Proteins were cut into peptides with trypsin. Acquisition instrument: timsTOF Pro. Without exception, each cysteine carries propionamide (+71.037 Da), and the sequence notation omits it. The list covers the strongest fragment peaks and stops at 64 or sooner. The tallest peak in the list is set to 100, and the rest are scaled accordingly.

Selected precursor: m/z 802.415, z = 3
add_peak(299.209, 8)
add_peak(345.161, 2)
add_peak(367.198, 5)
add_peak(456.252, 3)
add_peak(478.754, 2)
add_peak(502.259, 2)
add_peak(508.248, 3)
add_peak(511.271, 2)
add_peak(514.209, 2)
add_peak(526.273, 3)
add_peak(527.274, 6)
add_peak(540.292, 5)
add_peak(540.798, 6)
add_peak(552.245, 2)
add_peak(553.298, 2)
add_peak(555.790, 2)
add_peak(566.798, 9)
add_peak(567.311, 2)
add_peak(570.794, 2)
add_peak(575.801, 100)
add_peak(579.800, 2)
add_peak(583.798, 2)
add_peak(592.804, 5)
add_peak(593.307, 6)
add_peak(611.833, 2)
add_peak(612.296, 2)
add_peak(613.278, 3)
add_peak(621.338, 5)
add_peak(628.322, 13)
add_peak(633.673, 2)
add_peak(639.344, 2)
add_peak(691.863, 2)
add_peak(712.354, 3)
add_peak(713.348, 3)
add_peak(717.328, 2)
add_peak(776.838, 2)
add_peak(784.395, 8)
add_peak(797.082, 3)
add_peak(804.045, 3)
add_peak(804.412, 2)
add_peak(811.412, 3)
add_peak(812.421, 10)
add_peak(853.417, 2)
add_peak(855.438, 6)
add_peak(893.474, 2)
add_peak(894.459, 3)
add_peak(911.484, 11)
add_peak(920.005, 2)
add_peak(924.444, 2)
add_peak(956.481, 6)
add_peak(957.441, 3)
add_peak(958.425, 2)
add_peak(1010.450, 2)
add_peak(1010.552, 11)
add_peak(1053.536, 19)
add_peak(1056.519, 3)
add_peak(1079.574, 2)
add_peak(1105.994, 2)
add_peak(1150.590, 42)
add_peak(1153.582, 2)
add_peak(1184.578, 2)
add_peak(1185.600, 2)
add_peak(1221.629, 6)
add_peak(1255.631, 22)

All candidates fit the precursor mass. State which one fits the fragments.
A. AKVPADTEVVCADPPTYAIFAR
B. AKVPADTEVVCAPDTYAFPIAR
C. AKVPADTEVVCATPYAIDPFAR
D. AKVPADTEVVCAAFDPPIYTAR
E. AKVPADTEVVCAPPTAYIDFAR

E, peptide AKVPADTEVVCAPPTAYIDFAR. The counts of b and y ions that match are 12 for A, 14 for B, 12 for C, 13 for D and 21 for E.

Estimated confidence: 0.99
Ions assigned: 508.248: y4, 621.338: y5, 784.395: y6, 855.438: y7, 956.481: y8, 478.754: y8++, 1053.536: y9, 527.274: y9++, 1150.590: y10, 575.801: y10++, 1221.629: y11, 299.209: b3, 812.421: b8, 911.484: b9, 456.252: b9++, 1010.552: b10, 1184.578: b11, 592.804: b11++, 1255.631: b12, 628.322: b12++, 811.412: b16++, 566.798: y10-H2O++, 853.417: y15-NH3++, 893.474: b9-H2O, 894.459: b9-NH3, 583.798: b11-H2O++, 345.161: internal-VCA, 367.198: internal-APPT, 593.307: b11++ 13C